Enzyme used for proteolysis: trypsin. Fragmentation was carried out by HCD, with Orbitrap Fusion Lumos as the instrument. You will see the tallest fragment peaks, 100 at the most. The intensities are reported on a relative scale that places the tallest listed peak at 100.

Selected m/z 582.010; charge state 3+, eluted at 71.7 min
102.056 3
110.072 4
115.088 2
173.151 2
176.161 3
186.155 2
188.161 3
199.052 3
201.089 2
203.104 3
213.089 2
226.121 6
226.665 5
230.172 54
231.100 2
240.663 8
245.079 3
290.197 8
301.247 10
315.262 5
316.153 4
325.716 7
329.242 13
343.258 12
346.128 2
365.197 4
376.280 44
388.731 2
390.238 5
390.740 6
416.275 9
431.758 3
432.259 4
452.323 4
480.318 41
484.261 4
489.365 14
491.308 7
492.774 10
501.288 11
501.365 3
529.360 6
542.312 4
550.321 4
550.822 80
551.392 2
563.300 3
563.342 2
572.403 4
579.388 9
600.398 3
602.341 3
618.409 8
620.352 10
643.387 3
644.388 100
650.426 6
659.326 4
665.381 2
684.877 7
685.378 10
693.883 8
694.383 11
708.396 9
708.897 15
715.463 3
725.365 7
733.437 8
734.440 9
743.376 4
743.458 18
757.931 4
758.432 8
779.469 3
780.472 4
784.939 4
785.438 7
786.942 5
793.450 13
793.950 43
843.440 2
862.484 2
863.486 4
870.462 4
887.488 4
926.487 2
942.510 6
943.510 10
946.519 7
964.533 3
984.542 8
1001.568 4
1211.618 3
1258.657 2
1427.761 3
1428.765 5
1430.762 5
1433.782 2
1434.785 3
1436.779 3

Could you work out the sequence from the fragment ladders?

A precursor at m/z 582.010 with charge 3+ means a neutral mass of 1743.008 Da.

We read the y series from the C-terminus, starting from water plus a proton (19.018):
y1 376.280: +357.262 = K(+229.16)
y2 491.308: +115.028 = D
y3 620.352: +129.044 = E
y? 1001.568: +381.216 = a gap of unknown composition
Final y -> MH+: 742.45 = a gap of unknown composition

Beginning at a proton (1.007), read the b ions from the N-terminus:
b1 329.242: +328.235 = V with the terminal +229.16
b2 416.275: +87.033 = S
b3 529.360: +113.085 = L/I
b4 644.388: +115.028 = D
b5 743.458: +99.070 = V

Sequence with mass gaps: [+229.1629]-VSLDV<381.216>EDK[+229.1629]. Read L as L or I.

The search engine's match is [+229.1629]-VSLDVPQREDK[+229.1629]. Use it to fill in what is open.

381.216 Da is PQR, whose residues add up to 381.212.
Calculated mass 1742.993 Da; observed 1743.008 Da.

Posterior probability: 99%
Ion assignments: 376.28 y1, 491.31 y2, 620.35 y3, 388.73 y4^2+, 1001.57 y6, 501.29 y6^2+, 550.82 y7^2+, 708.40 y10^2+, 329.24 b1, 416.28 b2, 529.36 b3, 644.39 b4, 743.46 b5, 684.88 b10^2+, 602.34 y3-18, 887.49 y5-17, 984.54 y6-17, 492.77 y6-17^2+, 542.31 y7-17^2+, 301.25 a1, 501.37 a3, 715.46 a5, 226.12 int. PQ, 245.08 int. ED, 316.15 int. SLD, 102.06 Imm-E, 230.17 tag ion, 685.38 b10^2+ isotope, 708.90 y10^2+ isotope